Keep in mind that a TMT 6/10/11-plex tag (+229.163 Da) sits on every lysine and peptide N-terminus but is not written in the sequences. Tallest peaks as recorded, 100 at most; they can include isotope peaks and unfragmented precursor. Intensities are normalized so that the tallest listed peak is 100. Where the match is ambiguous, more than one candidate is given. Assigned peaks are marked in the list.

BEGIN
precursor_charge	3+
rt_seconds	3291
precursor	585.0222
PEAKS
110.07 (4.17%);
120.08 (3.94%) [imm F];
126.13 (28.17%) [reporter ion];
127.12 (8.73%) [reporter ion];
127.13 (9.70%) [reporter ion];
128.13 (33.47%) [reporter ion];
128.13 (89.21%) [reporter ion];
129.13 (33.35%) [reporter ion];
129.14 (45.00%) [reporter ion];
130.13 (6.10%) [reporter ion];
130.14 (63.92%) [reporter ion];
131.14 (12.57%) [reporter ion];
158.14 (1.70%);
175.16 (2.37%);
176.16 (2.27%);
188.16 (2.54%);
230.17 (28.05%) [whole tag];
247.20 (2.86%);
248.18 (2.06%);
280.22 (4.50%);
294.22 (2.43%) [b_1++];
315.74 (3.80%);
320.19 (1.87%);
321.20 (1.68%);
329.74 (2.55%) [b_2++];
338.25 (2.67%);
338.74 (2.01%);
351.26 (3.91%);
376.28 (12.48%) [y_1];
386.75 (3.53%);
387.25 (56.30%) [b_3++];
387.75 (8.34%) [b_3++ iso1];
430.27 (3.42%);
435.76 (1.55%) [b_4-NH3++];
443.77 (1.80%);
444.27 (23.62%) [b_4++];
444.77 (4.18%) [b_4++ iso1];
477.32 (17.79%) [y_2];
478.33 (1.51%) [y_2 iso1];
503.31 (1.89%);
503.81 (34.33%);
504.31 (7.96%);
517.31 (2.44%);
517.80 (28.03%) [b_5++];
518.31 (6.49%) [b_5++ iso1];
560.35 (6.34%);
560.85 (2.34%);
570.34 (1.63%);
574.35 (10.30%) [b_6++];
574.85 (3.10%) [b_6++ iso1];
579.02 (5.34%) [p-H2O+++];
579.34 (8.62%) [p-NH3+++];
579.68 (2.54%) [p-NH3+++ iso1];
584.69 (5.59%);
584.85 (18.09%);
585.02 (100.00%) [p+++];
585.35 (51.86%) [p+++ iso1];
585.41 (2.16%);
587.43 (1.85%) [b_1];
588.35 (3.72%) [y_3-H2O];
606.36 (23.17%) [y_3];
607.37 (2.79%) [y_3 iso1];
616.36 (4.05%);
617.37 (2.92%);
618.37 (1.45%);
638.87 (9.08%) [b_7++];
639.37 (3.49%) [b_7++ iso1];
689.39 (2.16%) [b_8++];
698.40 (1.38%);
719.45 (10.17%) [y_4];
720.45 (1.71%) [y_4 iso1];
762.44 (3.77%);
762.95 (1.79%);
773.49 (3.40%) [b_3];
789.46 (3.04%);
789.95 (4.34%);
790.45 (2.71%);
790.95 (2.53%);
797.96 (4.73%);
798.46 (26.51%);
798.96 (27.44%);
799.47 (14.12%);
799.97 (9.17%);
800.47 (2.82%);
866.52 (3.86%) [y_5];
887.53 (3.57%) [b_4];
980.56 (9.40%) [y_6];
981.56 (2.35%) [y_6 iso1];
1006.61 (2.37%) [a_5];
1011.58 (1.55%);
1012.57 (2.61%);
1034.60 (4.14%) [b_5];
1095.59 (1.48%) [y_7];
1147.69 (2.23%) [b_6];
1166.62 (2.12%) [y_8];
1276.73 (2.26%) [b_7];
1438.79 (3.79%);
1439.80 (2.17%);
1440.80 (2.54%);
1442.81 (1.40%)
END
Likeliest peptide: KADNFIETK
Reliability: 99%
PTMs: only the fixed ones; Precursor error: +3.3 ppm; Explained intensity: 76%; Protein: Uncharacterized protein (PF3D7_1353100, Q8IDG9); Residues: 167-175; Protein's organism: Plasmodium falciparum; Precursor neutral mass: 1752.045 Da; Order not shown by the fragments: none

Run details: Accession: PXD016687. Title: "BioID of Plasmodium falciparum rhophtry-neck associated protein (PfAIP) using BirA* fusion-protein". Organism of origin: Plasmodium falciparum. The sample: material: schizont-infected erythrocytes; genotype: PfAIP-2xFKBP-GFP with mCherry-FRB-BirA* ligase; extract: streptavidin enrichment of biotinylated proteins; method: TMT labelling, nanoLC-MS/MS Q Exactive Plus, positive DDA; mixed samples: rapalog-treated and untreated. Enzyme: trypsin.